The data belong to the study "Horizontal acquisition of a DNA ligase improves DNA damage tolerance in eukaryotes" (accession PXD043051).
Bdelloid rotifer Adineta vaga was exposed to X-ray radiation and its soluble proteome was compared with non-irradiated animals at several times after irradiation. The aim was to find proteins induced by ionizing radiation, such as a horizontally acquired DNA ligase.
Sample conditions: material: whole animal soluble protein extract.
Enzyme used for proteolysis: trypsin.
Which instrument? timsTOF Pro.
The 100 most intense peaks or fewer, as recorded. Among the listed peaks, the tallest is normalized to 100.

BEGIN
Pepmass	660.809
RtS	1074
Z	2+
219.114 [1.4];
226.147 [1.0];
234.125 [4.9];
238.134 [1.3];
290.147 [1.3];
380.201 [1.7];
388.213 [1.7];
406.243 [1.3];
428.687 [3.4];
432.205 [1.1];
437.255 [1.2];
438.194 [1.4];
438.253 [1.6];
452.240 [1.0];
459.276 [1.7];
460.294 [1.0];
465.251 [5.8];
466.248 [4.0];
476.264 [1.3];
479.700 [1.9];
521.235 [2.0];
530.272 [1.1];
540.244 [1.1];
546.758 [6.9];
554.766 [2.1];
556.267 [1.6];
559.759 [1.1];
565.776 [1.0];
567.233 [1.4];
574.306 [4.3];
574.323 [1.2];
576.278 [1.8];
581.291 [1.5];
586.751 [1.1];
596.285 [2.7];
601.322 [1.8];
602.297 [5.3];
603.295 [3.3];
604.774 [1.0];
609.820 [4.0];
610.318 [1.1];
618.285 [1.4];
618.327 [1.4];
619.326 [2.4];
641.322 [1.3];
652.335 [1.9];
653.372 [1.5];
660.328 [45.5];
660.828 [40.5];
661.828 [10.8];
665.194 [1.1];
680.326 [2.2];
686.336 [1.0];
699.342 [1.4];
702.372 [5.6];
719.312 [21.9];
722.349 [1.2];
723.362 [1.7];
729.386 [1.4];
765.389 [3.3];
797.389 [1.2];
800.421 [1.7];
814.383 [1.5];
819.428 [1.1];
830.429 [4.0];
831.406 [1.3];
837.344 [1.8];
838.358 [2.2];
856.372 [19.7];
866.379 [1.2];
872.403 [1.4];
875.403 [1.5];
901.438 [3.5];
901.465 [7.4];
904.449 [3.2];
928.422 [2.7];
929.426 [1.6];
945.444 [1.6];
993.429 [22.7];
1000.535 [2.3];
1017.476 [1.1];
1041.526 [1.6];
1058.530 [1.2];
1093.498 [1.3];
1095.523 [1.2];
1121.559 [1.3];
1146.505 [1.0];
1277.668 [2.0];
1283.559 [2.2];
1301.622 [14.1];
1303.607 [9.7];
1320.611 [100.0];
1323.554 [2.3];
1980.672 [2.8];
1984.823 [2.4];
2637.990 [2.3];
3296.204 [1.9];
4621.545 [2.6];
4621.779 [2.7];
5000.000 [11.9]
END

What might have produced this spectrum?
* DIVHHGGWEDR (0.99)

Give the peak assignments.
[(290.147, "y2"), (719.312, "y6"), (856.372, "y7"), (428.687, "y7^2"), (993.429, "y8"), (546.758, "y9^2"), (465.251, "b4"), (602.297, "b5"), (1146.505, "b10"), (838.358, "y7-H2O"), (641.322, "b6-H2O"), (437.255, "a4"), (1320.611, "precursor")]

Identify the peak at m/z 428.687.
The ion y7^2 accounts for m/z 428.687: the last 7 residues (HGGWEDR), charge 2+.

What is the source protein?
Glucosidase II subunit alpha (EDS130_LOCUS27179, A0A814YWZ8, Adineta ricciae), residues 540 to 550 (shared; other genes: 2).

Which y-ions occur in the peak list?
y2, y6, y7, y8 and y9.